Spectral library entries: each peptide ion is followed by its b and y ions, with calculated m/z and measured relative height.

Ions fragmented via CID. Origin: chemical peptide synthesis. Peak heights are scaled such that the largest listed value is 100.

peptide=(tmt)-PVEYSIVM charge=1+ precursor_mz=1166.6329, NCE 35
426.2914 5 b2
555.3340 23 b3
718.3973 24 b4
805.4293 53 b5
918.5134 70 b6
1017.5818 100 b7

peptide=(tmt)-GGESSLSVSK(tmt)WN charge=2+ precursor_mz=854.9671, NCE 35
287.1917 2 b1
344.2131 3 b2
473.2557 18 b3
475.2689 1 y6++
531.8109 2 y7++
560.2878 8 b4
618.8429 4 y9++
647.3198 14 b5
676.3979 6 y3
683.3642 4 y10++
695.9008 81 b10++
711.8749 2 y11++
760.4039 20 b6
763.4300 20 y4
788.9404 100 b11++
847.4359 84 b7
862.4984 3 y5
946.5043 12 b8
949.5305 14 y6
1033.5364 6 b9
1062.6145 5 y7
1149.6465 6 y8
1236.6786 12 y9
1365.7212 2 y10
1390.7942 1 b10
1422.7427 3 y11

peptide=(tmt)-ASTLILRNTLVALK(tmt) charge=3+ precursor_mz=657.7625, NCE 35
301.2073 13 b1
376.2757 59 y1
388.2393 8 b2
489.3598 64 y2
492.8238 46 b7++
549.8453 13 b8++
560.3969 100 y3
572.3742 8 y8++
600.3691 23 b9++
602.3711 36 b4
628.9162 15 y9++
659.4653 8 y4
685.4583 8 y10++
706.4454 33 b11++
715.4551 62 b5
742.0003 95 y11++
772.5494 28 y5
792.5241 23 y12++
798.5059 49 b13++
828.5392 33 b6
836.0402 74 y13++
873.5970 18 y6
987.6400 28 y7
1312.8149 3 b10
1411.8834 8 b11
1482.9933 5 y11
1596.0046 3 b13

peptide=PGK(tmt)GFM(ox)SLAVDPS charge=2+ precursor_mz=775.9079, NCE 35
432.2360 2 b6++
512.3394 2 b3
532.2940 2 b8++
567.8126 10 b9++
569.3608 4 b4
617.3468 15 b10++
674.8602 100 b11++
688.3512 3 y7
716.4293 2 b5
723.3867 10 b12++
727.3815 1 y12++
863.4647 1 b6
1063.5808 1 b8
1233.6863 1 b10
1348.7133 2 b11

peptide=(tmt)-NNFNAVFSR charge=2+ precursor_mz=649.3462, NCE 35
262.1510 4 y2
344.2131 17 b1
409.2194 11 y3
458.2561 19 b2
508.2878 8 y4
579.3250 9 y5
605.3245 16 b3
693.3679 18 y6
719.3674 27 b4
790.4045 70 b5
840.4363 24 y7
889.4730 100 b6
954.4792 31 y8
1036.5414 36 b7
1123.5734 35 b8

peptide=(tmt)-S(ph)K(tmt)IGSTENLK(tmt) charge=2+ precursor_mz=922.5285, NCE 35
376.2757 69 y1
397.1686 12 b1
460.7661 5 y6++
489.3598 34 y2
506.2856 2 b5++
603.4027 72 y3
678.3522 18 b8++
724.4479 100 y9++
732.4453 65 y4
734.8943 8 b9++
754.4265 6 b2
833.4930 52 y5
867.5105 50 b3
924.5320 2 b4
977.5465 96 y7
1011.5640 2 b5
1090.6306 49 y8
1241.6543 30 b7
1355.6973 10 b8
1447.8884 45 y9
1468.7812 23 b9

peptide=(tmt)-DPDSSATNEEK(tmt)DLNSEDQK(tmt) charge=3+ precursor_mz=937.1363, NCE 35
345.1971 31 b1
376.2757 4 y1
442.2499 2 b2
504.3343 46 y2
557.2769 36 b3
619.3613 8 y3
644.3089 2 b4
731.3409 3 b5
748.4039 4 y4
767.9275 14 y9++
802.3781 5 b6
816.9095 8 b11++
832.4488 10 y10++
835.4359 9 y5
874.4230 41 b12++
896.9701 6 y11++
903.4257 2 b7
949.4788 7 y6
953.9916 5 y12++
987.9865 15 b14++
1004.5154 6 y13++
1017.4686 4 b8
1031.5024 7 b15++
1040.0339 8 y14++
1062.5629 29 y7
1083.5499 5 y15++
1096.0238 6 b16++
1127.0659 79 y16++
1146.5112 8 b9
1153.5372 97 b17++
1177.5898 8 y8
1184.5795 2 y17++
1217.5665 10 b18++
1233.1058 100 y18++
1275.5538 7 b10
1534.8477 1 y9
1663.8903 2 y10

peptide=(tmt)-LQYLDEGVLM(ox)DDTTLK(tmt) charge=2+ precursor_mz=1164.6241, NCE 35
376.2757 11 y1
471.3128 16 b2
489.3598 11 y2
590.4075 11 y3
634.3762 21 b3
691.4551 53 y4
747.4603 21 b4
806.4821 42 y5
862.4872 100 b5
921.5090 16 y6
991.5298 37 b6
1048.5513 21 b7
1068.5444 11 y7
1147.6196 21 b8
1181.6285 11 y8
1260.7037 26 b9
1337.7184 16 y10
1466.7610 26 y11
1522.7661 16 b11
1581.7880 11 y12
1637.7930 16 b12

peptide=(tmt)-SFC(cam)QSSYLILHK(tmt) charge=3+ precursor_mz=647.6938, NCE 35
257.1710 15 y2++
313.7130 11 y3++
317.2022 1 b1
370.2550 4 y4++
376.2757 57 y1
426.7971 5 y5++
464.2707 5 b2
508.3287 4 y6++
513.3347 75 y2
551.8447 3 y7++
595.3608 6 y8++
624.3013 15 b3
626.4187 100 y3
659.3900 2 y9++
739.5027 19 y4
752.3599 8 b4
783.4028 18 b11++
812.9396 4 y11++
839.3919 8 b5
852.5869 9 y5
926.4240 12 b6
1015.6501 1 y6
1089.4873 20 b7
1102.6823 1 y7
1202.5713 18 b8
1315.6554 8 b9
1317.7728 1 y9
1428.7395 8 b10

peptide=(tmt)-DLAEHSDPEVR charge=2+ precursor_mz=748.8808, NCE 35
274.1874 17 y2
345.1971 9 b1
458.2812 4 b2
499.2430 1 b7++
500.2827 81 y4
529.3184 4 b3
576.7858 3 y10++
612.2907 3 b9++
615.3097 1 y5
658.3609 11 b4
661.8250 2 b10++
702.3417 3 y6
795.4199 4 b5
839.4006 6 y7
882.4518 2 b6
968.4432 2 y8
997.4788 100 b7
1039.4803 2 y9
1152.5643 6 y10
1223.5742 7 b9
1322.6426 3 b10

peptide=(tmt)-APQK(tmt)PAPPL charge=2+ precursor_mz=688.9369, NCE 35
229.1547 16 y2
301.2073 25 b1
326.2074 60 y3
398.2601 1 b2
442.2919 28 b4++
490.8183 7 b5++
494.2973 5 y5
526.3187 100 b3
538.8369 18 y8++
574.8632 26 b7++
623.3896 10 b8++
851.5552 5 y6
883.5765 24 b4
979.6138 1 y7
980.6293 2 b5
1051.6664 83 b6
1076.6665 46 y8
1148.7192 3 b7

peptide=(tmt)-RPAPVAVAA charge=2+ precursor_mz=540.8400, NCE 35
161.0921 1 y2
375.7448 3 b5++
386.2713 3 b1
411.2634 21 b6++
460.7976 59 b7++
483.3241 1 b2
496.3161 100 b8++
527.3188 1 y6
554.3612 1 b3
695.4086 1 y8
750.4824 3 b5
821.5195 13 b6
920.5879 8 b7